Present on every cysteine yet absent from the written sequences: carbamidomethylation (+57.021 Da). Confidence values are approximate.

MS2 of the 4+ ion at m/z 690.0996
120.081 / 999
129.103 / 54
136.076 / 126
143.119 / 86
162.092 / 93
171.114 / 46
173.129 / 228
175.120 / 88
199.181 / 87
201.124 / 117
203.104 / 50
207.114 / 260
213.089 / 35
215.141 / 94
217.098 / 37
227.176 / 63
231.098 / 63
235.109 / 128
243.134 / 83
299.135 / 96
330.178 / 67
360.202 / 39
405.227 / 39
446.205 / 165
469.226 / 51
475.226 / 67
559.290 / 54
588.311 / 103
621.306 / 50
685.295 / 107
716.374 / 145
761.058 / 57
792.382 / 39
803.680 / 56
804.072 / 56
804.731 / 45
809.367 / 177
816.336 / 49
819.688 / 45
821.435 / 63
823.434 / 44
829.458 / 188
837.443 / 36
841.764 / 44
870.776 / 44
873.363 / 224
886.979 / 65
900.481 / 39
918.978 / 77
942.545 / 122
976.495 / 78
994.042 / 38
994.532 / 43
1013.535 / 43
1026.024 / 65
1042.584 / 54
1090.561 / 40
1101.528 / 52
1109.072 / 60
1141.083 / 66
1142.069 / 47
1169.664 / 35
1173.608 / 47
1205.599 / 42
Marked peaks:
immonium F	120.081
internal LG-CO	143.119
internal LG	171.114
internal SL-CO	173.129
y1	175.120
internal SL	201.124
internal ET-CO	203.104
a2	207.114
internal ET-H2O	213.089
internal LE-CO	215.141
b2-H2O	217.098
internal ET	231.098
b2	235.109
internal LE	243.134
b3-H2O	330.178
y3-CH4SO	405.227
y3	469.226
y5-CH4SO	621.306
y5	685.295
y19+++	761.058
y20+++	804.072
y7-CH4SO	809.367
y6	816.336
b14++	829.458
y21+++	841.764
y22+++	870.776
y7	873.363
y15-CH4SO++	886.979
y15++	918.978
y16++	976.495
y17++	1026.024
y18++	1090.561
y19-CH4SO++	1109.072
y19++	1141.083
b10-NH3	1173.608
y20++	1205.599
Proposed sequence: FSLETEVDLRKPLENLGMTDM(+15.99)FR
P(correct): 98%
Mods: oxidation on M21; Calculated mass: 2756.3513 Da; Precursor mass error: +6.5 ppm; Explained intensity: 68%; Bonds covered: 14 of 22; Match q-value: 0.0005; From protein: Plasminogen activator inhibitor 1 (SERPINE1, P05121); Protein positions: 301-323; Protein's organism: Homo sapiens; Residues the ladder does not order: L9-E14, N15-L16, T19-D20, M21-F22

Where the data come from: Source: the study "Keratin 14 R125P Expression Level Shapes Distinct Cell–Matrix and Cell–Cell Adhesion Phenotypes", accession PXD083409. Taxonomy: Homo sapiens. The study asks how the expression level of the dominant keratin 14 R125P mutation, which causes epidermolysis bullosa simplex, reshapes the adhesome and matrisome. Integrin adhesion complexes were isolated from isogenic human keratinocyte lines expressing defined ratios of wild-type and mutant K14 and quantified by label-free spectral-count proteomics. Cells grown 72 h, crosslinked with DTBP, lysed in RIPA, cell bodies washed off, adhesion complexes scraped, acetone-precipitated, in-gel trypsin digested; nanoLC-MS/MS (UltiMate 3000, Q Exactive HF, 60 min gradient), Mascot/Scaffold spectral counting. Experimental condition: material: integrin adhesion complexes from keratinocytes; time: 72 h culture; extract: DTBP-crosslinked integrin adhesion complex isolation, in-gel trypsin digestion. Cleavage enzyme: trypsin. Analysis was carried out on Q Exactive HF.